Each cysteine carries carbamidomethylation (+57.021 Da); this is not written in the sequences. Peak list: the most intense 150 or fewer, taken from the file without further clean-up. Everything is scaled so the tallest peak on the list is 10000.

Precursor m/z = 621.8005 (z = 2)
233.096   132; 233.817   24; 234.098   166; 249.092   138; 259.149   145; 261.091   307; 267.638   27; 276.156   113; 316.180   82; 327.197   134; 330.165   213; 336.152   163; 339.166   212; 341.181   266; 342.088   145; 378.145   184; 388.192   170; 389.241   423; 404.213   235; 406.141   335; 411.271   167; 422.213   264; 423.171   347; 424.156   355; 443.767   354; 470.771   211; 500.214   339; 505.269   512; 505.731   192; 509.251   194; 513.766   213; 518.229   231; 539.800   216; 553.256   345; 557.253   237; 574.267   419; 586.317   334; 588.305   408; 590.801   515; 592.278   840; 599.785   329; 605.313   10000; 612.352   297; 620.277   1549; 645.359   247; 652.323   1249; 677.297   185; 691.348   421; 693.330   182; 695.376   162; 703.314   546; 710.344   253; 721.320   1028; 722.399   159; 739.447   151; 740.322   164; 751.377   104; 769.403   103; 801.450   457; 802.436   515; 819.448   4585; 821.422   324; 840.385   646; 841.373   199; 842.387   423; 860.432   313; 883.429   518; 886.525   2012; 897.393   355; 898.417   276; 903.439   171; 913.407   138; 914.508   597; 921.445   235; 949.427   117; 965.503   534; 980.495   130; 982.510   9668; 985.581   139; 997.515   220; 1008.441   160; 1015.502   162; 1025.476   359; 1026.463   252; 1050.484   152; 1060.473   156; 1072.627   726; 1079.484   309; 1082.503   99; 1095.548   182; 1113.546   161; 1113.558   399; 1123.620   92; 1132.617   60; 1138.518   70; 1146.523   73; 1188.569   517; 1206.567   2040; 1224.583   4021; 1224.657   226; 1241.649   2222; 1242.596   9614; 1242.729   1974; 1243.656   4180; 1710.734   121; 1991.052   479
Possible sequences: {"EMYK(hib)TDLEK": "good"}
PTMs: hydroxyisobutyrylation on K4; Elemental formula: C54H87N11O20S; Bonds covered: 6 of 8; Protein: Annexin A2 (Anxa2, P07356); Taxon: Mus musculus; Precursor neutral mass: 1241.586 Da; Residues whose order the peaks leave open: T5-D6, E8-K9
Assignments: [(233.096, "a2"), (261.091, "b2"), (276.156, "y2"), (330.165, "TDL internal"), (389.241, "y3"), (406.141, "b3-H2O"), (424.156, "b3"), (605.313, "y5"), (721.320, "b5-H2O"), (819.448, "y6"), (949.427, "b7-H2O"), (982.510, "y7"), (1095.548, "y8-H2O"), (1113.546, "y8"), (1242.596, "precursor")]

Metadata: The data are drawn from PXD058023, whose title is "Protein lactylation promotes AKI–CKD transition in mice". Derived from Mus musculus. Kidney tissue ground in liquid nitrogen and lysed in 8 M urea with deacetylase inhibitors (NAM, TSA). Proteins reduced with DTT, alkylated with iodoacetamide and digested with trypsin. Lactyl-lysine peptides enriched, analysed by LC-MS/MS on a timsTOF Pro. The protease here was trypsin. Data were collected on timsTOF Pro. Where isotope peaks gave a fragment's charge, it was converted to its singly charged m/z.